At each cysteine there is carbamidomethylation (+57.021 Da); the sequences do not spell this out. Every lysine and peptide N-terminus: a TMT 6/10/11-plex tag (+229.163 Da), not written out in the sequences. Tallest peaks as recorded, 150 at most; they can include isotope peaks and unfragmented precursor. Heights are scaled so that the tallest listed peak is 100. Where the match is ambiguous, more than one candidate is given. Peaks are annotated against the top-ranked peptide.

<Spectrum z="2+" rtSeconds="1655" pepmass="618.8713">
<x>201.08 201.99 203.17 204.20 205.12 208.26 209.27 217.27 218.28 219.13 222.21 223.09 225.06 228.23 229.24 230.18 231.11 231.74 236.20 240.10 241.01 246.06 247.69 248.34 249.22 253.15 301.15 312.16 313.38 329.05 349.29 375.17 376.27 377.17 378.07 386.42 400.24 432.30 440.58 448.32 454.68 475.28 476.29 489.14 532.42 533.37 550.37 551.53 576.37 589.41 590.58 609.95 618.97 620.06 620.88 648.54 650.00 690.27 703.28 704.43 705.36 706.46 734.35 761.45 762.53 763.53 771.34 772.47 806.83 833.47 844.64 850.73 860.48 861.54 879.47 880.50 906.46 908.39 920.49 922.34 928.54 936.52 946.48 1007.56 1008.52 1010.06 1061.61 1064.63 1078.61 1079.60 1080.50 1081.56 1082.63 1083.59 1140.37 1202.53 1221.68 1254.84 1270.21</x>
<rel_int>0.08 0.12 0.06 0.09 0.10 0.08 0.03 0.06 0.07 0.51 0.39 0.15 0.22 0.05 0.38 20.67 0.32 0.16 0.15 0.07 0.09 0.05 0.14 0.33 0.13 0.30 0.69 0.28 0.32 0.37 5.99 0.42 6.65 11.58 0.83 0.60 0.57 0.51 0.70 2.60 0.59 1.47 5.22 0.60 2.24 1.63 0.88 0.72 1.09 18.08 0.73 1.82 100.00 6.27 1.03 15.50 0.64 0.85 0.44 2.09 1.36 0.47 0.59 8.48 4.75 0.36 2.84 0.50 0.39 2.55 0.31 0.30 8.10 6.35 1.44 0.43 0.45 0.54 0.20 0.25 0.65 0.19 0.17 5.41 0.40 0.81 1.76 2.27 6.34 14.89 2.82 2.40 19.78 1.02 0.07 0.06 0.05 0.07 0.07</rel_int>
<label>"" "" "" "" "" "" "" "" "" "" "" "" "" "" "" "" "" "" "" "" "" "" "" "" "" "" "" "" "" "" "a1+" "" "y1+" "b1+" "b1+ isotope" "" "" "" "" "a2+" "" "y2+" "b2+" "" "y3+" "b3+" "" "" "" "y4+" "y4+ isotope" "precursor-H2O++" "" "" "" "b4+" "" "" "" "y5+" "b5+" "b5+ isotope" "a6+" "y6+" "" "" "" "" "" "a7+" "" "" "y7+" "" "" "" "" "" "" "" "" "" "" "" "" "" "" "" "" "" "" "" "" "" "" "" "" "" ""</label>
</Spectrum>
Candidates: {"FVGDGGVK": "high"}
PTMs: only the fixed ones | Elemental formula: C51[13C]8H95N11[15N]2O15 | Precursor error: +0.1 ppm | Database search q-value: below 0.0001 | Source protein: Pancreatic secretory granule membrane major glycoprotein GP2 (Gp2, Q9D733) | Stretches of unproven order: none

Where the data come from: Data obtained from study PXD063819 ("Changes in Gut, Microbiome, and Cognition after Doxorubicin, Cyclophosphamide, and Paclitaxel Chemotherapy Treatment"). The sample originates from Mus musculus. Digested with trypsin. The mass spectrometer used for acquisition was Orbitrap Eclipse. Fragment m/z values are accurate only to about 0.5.